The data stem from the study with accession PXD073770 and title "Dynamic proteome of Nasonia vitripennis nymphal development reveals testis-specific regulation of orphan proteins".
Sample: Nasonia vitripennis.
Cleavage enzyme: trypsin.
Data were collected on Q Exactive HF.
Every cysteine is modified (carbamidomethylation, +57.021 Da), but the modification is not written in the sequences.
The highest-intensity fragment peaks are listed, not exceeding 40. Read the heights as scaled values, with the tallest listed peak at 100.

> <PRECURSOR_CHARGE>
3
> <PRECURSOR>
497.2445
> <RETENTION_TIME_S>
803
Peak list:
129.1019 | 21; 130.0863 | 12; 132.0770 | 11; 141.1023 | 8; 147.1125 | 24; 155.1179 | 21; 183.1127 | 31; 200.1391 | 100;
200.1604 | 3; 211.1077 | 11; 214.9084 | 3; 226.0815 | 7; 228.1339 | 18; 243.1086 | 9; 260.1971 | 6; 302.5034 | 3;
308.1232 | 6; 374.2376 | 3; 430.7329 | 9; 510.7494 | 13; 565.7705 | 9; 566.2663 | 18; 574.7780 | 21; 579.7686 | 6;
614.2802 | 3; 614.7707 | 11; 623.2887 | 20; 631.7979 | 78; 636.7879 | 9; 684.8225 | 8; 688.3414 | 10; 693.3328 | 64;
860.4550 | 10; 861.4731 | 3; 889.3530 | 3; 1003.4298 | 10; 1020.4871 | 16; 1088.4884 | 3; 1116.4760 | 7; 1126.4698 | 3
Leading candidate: NLNQCSNRENIK [near certain]
Chemical formula: C58H100N22O22S | Monoisotopic mass: 1488.7103 Da | Error: +0.9 ppm | Explained intensity: 66% | Species: Nasonia vitripennis
Marked peaks:
y1-H2O: 129.1019
y1-NH3: 130.0863
y1: 147.1125
a2: 200.1391
b2-NH3: 211.1077
b2: 228.1339
int NQ: 243.1086
y2: 260.1971
y3: 374.2376
y7^2: 430.7329
y8^2: 510.7494
y9-H2O^2: 565.7705
y9-NH3^2: 566.2663
y9^2: 574.7780
y10-NH3^2: 623.2887
y10^2: 631.7979
y11^2: 688.3414
y7: 860.4550
y8: 1020.4871
a9: 1088.4884
b9: 1116.4760